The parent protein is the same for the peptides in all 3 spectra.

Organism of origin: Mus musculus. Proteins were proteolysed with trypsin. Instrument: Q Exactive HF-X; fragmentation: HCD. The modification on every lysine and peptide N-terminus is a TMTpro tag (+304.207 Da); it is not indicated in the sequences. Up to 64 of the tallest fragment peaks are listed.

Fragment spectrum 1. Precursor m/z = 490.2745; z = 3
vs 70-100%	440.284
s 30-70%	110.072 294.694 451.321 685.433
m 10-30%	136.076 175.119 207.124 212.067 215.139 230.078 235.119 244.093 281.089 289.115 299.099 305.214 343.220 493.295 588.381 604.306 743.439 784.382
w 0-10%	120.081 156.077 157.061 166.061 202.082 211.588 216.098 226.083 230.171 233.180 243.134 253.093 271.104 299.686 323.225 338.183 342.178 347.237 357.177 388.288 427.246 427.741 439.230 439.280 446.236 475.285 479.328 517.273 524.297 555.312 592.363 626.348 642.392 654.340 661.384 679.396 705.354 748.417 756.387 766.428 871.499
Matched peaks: 175.12 y1, 305.21 intact tag, 342.18 y3-NH3, 446.24 y4, 475.29 b2-H2O, 493.30 b2, 517.27 y5, 592.36 b3, 604.31 y6, 661.38 b4-H2O, 679.40 b4, 748.42 b5-H2O, 766.43 b5
Sequence: TSVSSVSASPSR (0.90)

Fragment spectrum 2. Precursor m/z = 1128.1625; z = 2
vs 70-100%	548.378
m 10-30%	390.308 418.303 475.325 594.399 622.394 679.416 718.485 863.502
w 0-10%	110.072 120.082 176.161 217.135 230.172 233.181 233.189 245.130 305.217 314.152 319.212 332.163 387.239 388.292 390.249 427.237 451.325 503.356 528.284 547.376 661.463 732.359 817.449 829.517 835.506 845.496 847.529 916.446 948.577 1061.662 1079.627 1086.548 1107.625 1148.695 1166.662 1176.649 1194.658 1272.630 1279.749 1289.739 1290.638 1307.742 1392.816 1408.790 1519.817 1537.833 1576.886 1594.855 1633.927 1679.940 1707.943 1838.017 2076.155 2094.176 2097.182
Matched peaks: 120.08 imm. F, 217.14 int PF-CO, 245.13 int PF, 305.22 intact tag, 314.15 int SPF-H2O, 332.16 int SPF, 390.31 a1, 418.30 b1, 451.33 y1, 475.33 b2, 548.38 y2, 594.40 a3, 622.39 b3, 661.46 y3, 679.42 b4, 718.49 y4, 829.52 y5-H2O, 835.51 a6, 845.50 b6-H2O, 847.53 y5, 863.50 b6, 948.58 y6, 1061.66 y7, 1079.63 a8, 1107.63 b8, 1148.70 y8, 1166.66 a9, 1176.65 b9-H2O, 1194.66 b9, 1279.75 a10, 1289.74 b10-H2O, 1307.74 b10, 1392.82 y10, 1408.79 b11, 1519.82 b12-H2O, 1537.83 b12, 1594.86 b13, 1633.93 y13, 1679.94 a14, 1707.94 b14, 1838.02 y15
Sequence: IGFGPSPFSLTEGLPK (0.99)

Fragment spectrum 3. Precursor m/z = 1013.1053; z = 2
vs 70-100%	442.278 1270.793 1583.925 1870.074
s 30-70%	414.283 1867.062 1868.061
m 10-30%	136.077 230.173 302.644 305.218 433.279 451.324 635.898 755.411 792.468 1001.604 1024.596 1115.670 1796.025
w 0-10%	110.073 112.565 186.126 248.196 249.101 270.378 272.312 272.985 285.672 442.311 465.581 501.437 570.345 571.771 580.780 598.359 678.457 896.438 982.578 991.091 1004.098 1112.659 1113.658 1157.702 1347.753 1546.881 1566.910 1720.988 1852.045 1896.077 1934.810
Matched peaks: 110.07 imm. H, 305.22 intact tag, 414.28 a1, 442.28 b1, 451.32 y1, 570.35 y7-H2O++, 635.90 y8++, 678.46 y3, 755.41 b4, 792.47 y11++, 1001.60 y6, 1004.10 precursor-H2O++, 1024.60 b6, 1157.70 y7, 1270.79 y8, 1347.75 b9, 1566.91 y11-NH3, 1583.93 y11
Sequence: HPTDIRPPEQVK (0.98)

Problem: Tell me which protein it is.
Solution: Neurofilament heavy polypeptide (Nefh, P19246).

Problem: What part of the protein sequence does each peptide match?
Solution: TSVSSVSASPSR (53-64), IGFGPSPFSLTEGLPK (411-426), HPTDIRPPEQVK (847-858).

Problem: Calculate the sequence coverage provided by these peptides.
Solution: Covered residues: 40/1090 (4%).